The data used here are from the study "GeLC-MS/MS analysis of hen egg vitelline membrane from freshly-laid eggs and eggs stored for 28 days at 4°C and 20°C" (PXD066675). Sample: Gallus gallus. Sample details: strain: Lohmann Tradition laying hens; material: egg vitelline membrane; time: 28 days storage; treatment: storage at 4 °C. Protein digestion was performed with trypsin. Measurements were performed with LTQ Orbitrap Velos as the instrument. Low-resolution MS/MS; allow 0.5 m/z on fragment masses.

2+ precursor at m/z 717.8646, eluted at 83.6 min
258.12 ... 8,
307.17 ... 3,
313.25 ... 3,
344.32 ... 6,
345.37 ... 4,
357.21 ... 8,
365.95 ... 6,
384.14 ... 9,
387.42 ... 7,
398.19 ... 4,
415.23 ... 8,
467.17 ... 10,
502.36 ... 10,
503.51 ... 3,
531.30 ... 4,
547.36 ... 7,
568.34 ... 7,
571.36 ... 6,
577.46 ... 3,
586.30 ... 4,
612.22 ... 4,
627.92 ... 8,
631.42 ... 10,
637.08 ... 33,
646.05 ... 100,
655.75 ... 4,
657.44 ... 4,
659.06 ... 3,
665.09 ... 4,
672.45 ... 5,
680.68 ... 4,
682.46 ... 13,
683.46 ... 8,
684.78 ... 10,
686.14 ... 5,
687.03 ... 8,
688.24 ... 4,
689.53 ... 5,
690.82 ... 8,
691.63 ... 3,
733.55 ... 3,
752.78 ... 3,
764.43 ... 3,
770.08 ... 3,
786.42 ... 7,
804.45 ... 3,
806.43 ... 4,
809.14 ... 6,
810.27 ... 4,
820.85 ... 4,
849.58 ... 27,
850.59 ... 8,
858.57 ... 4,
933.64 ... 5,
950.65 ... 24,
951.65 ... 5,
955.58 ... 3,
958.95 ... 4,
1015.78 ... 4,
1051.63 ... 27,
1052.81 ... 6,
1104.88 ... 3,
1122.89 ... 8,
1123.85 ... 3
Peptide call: GSPAATTFAEDVLR (confidence 0.99)
Molecular formula: C62H99N17O22 | Intensity explained: 56% | Bonds covered: 9 of 13 | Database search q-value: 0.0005 | Protein match: Solute carrier family 39 member 8 (SLC39A8, A0A8V0XRS0) | Location: 9-22 | Taxon: Gallus gallus | Residues whose order the peaks leave open: G1-S2, P3-A4, V12-R14
Peak assignments:
313.25  b4+
384.14  b5+
387.42  y3+
502.36  y4+
503.51  y4+ 13C
568.34  b7-H2O+
586.30  b7+
631.42  y5+
637.08  y12-H2O++
646.05  y12++
733.55  b8+
786.42  b9-H2O+
804.45  b9+
849.58  y7+
850.59  y7+ 13C
950.65  y8+
951.65  y8+ 13C
1051.63  y9+
1052.81  y9+ 13C